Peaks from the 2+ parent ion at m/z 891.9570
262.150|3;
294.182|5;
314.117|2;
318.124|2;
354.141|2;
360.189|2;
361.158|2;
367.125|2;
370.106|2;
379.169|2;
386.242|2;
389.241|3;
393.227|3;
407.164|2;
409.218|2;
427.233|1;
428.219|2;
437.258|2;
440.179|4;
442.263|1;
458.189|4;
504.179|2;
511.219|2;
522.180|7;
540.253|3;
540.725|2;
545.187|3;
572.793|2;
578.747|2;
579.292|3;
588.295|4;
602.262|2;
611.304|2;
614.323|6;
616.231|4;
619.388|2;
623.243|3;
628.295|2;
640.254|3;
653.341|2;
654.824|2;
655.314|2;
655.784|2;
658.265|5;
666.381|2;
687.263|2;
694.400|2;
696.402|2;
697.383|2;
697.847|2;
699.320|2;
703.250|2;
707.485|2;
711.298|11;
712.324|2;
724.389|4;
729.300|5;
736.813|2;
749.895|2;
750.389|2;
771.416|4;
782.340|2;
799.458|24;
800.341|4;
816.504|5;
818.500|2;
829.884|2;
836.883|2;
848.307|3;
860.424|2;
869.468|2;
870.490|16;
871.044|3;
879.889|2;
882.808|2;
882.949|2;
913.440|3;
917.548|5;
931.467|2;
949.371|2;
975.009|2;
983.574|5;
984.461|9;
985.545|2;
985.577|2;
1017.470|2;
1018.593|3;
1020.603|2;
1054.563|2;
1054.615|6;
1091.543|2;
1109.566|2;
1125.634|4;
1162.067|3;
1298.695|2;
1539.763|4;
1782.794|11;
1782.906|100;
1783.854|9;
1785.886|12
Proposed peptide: LN[Deamidated]GGDAEAALAPIEAELK
Confidence in the match: 85%
Modified residues: deamidation on N2
Molecular formula: C77H127N19O29
Precursor mass error: -2.9 ppm
Bond coverage: 7 of 17
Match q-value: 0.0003
Precursor neutral mass: 1781.899 Da
Residues whose order the peaks leave open: L1-D5, A6-E7, P12-A15, E16-K18
Peak labels: y3 = 389.241; y7 = 799.458; y8 = 870.490; y9 = 983.574; y10 = 1054.615; y11 = 1125.634; b5 = 458.189; b7 = 658.265; b8 = 729.300; b9 = 800.341; b11 = 984.461; y4-H2O = 442.263; b5-H2O = 440.179; b6-H2O = 511.219; b7-H2O = 640.254; b8-H2O = 711.298; b9-H2O = 782.340; p-H2O++ = 882.949; p = 1782.906

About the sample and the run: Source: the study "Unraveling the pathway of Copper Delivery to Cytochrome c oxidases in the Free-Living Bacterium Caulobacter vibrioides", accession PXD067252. organism=Caulobacter vibrioides NA1000. Proteins were cut into peptides with trypsin. The mass spectrometer used for acquisition was timsTOF Pro.